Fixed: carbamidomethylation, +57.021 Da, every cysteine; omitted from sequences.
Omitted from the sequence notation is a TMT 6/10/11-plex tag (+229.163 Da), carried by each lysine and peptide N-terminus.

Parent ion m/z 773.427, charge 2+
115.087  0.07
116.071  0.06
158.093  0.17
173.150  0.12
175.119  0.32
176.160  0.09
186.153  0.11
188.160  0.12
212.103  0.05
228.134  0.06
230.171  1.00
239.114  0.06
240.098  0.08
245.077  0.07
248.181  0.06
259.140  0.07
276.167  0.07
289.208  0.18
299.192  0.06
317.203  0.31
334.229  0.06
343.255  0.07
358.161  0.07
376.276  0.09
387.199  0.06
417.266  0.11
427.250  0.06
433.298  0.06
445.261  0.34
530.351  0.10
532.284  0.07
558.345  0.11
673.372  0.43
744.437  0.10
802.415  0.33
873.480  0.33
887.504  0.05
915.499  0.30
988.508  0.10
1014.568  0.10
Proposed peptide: SQIDELVQQTR
Probability correct: 0.99
Alternative assignments: none
Monoisotopic mass: 1544.8361 Da; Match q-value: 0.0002; Order taken from the database: none
Annotation:
158.093: y1-NH3
175.119: y1
228.134: VQ internal
230.171: cleaved tag
245.077: DE internal
259.140: y2-NH3
276.167: y2
289.208: a1
317.203: b1
358.161: IDE internal
387.199: y3-NH3
417.266: a2
427.250: b2-H2O
445.261: b2
530.351: a3
532.284: y4
558.345: b3
673.372: b4
744.437: y6
802.415: b5
873.480: y7
887.504: a6
915.499: b6
988.508: y8
1014.568: b7

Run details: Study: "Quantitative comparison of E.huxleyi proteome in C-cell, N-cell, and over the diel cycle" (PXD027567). This one is from Emiliania huxleyi. The proteins had been digested by trypsin. Data were collected with HCD fragmentation on Q Exactive HF.